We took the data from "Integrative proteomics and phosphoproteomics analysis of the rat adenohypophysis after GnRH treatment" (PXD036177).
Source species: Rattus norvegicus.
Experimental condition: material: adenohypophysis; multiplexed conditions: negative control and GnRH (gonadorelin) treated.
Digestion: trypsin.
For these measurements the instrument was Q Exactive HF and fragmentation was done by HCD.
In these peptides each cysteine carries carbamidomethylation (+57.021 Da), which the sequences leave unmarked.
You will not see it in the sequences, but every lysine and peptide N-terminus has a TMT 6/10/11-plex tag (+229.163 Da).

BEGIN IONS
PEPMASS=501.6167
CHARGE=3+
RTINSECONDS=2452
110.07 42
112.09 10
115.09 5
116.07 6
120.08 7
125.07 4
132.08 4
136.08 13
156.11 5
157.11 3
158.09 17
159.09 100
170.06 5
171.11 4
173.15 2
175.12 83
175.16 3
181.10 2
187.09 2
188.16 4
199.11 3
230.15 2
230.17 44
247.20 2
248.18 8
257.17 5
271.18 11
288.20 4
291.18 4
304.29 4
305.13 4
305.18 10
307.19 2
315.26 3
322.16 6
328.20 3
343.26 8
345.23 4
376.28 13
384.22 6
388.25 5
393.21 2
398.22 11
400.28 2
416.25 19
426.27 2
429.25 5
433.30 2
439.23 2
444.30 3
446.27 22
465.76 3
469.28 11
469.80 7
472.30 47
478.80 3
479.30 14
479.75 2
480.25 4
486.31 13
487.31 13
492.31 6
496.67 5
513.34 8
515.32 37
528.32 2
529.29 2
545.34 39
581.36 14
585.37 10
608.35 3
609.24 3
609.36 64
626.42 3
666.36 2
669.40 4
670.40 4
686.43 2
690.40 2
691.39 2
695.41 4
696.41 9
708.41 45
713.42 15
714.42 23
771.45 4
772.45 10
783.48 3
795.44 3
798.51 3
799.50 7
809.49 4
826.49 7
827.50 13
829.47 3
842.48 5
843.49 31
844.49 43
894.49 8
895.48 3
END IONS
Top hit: LEHWYVTGLR [99%]
Elemental formula: C68[13C]4H108N17[15N]O17; Theoretical neutral mass: 1501.8244 Da; Error: +2.5 ppm; Bond coverage: 9 of 9; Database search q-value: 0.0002; Protein: Vacuolar protein sorting 13 homolog C (Vps13c, A0A8I5ZMR7); Residues: 555-564; Species: Rattus norvegicus; Order not fixed by the main ion series: none
What each peak is: 175.12 (y1); 288.20 (y2); 345.23 (y3); 446.27 (y4); 545.34 (y5); 708.41 (y6); 894.49 (y7); 343.26 (b1); 472.30 (b2); 609.36 (b3); 305.18 (b3(2+)); 795.44 (b4); 398.22 (b4(2+)); 529.29 (b6(2+)); 157.11 (y1-H2O); 158.09 (y1-NH3); 271.18 (y2-NH3); 328.20 (y3-NH3); 429.25 (y4-NH3); 690.40 (y6-H2O); 439.23 (y7-NH3(2+)); 315.26 (a1); 581.36 (a3); 171.11 (int. GL); 110.07 (imm. H); 112.09 (imm. R-NH3); 136.08 (imm. Y); 159.09 (imm. W); 230.17 (whole tag)